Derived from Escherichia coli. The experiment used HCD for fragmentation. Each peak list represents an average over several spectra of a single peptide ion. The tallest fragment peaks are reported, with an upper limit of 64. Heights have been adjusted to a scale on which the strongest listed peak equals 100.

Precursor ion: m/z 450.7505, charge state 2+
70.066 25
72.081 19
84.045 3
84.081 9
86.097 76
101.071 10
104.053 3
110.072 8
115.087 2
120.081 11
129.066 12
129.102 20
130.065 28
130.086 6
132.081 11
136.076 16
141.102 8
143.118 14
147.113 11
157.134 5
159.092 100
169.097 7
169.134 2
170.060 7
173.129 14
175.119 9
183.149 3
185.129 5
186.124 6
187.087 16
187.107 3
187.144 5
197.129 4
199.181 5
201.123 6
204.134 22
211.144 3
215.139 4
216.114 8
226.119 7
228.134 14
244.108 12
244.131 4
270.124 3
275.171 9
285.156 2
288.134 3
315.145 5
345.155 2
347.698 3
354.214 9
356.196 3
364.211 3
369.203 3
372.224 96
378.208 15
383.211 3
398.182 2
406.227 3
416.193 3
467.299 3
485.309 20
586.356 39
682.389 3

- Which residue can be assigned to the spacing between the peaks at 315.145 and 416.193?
  A residue mass of 101.048, that of threonine (T), matches the observed gap of 101.048.

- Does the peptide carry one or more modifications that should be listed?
  Nope.

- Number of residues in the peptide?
  The peptide is 9 residues long.

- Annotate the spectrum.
  147.113 (y1); 204.134 (y2); 275.171 (y3); 372.224 (y4); 485.309 (y5); 586.356 (y6); 129.066 (b2); 315.145 (b3); 416.193 (b4); 129.102 (y1-H2O); 130.086 (y1-NH3); 186.124 (y2-H2O); 187.107 (y2-NH3); 354.214 (y4-H2O); 378.208 (y7-NH3++); 406.227 (y8-H2O++); 398.182 (b4-H2O); 101.071 (a2); 141.102 (int(PA-CO)); 169.097 (int(PA)); 183.149 (int(LP-CO)); 187.144 (int(TL-CO)); 197.129 (int(TL-H2O)); 211.144 (int(LP)); 215.139 (int(TL)); 216.114 (int(GW-CO)); 226.119 (int(PAG)); 244.108 (int(GW)); 270.124 (int(WT-H2O)); 288.134 (int(WT)); 345.155 (int(GWT)); 70.066 (imm P); 84.081 (imm K-NH3); 86.097 (imm L/I); 159.092 (imm W)

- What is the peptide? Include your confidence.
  {"AGWTLPAGK": "99%"}